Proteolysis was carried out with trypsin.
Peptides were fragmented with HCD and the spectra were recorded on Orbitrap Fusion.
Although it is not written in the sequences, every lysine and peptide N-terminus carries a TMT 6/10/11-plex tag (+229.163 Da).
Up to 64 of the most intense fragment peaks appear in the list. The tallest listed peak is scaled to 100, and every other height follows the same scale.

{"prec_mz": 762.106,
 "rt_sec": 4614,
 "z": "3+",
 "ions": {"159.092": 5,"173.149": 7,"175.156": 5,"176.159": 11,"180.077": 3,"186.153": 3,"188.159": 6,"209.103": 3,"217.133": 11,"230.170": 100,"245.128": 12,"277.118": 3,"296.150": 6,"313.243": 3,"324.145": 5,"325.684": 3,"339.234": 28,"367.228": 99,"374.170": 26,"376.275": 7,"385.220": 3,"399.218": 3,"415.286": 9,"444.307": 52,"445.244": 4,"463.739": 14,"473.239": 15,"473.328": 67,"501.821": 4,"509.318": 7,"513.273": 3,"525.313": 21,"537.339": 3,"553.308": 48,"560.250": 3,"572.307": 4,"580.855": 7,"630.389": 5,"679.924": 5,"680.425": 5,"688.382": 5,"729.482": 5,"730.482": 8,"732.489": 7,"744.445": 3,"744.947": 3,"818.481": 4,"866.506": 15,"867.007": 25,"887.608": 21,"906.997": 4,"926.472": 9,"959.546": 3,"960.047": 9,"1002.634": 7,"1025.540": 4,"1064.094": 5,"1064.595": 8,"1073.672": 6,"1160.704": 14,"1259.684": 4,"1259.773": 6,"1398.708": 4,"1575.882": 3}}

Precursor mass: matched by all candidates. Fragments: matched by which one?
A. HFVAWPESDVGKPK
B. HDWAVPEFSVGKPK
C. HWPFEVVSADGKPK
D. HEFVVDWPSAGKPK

Final answer: C, HWPFEVVSADGKPK. b and y ion matches: 6 for A, 6 for B, 24 for C and 6 for D.

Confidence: high
Explained peaks: 376.28 y1, 473.33 y2, 887.61 y4, 444.31 y4 2+, 1002.63 y5, 501.82 y5 2+, 1073.67 y6, 537.34 y6 2+, 1160.70 y7, 580.86 y7 2+, 1259.77 y8, 630.39 y8 2+, 679.92 y9 2+, 744.45 y10 2+, 866.51 y12 2+, 959.55 y13 2+, 367.23 b1, 553.31 b2, 325.68 b3 2+, 399.22 b4 2+, 926.47 b5, 463.74 b5 2+, 1025.54 b6, 513.27 b6 2+, 339.23 a1, 525.31 a2, 217.13 internal PF-CO, 245.13 internal PF, 277.12 internal FE, 374.17 internal PFE, 415.29 internal GK, 473.24 internal PFEV, 560.25 internal WPFE, 572.31 internal PFEVV, 159.09 immonium W, 230.17 cleaved tag, 680.43 y9 2+ M+1, 744.95 y10 2+ M+1, 867.01 y12 2+ M+1